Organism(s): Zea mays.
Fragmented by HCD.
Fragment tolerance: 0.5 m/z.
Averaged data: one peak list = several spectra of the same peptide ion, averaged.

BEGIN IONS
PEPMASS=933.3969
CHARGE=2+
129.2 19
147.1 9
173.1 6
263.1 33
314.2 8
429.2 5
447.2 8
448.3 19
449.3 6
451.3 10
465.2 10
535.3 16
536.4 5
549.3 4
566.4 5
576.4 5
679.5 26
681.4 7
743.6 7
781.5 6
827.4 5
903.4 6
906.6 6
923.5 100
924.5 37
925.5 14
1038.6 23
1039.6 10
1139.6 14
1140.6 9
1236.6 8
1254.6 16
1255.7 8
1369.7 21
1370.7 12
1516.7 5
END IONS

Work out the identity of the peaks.
147.1 -> y1 +K; 448.3 -> y4 +GPF; 535.3 -> y5 +S; 679.5 -> y7 +GS; 923.5 -> y9 +PF; 1038.6 -> y10 +D; 1139.6 -> y11 +T; 1254.6 -> y12 +D; 1369.7 -> y13 +D; 1516.7 -> y14 +F; 263.1 -> b2 +FD; 129.2 -> y1-H2O; 1236.6 -> y12-H2O; 449.3 -> y4 13C; 536.4 -> y5 13C; 1039.6 -> y10 13C; 1140.6 -> y11 13C; 1255.7 -> y12 13C; 1370.7 -> y13 13C

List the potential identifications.
FDSFDDTDPFGSSGPFK - very high, 99%

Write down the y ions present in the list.
y1, y4, y5, y7, y9, y10, y11, y12, y13 and y14.

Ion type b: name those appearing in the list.
b2.

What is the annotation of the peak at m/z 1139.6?
The peak at m/z 1139.6 comes from y11, that is, the last 11 residues (TDPFGSSGPFK), charge 1+.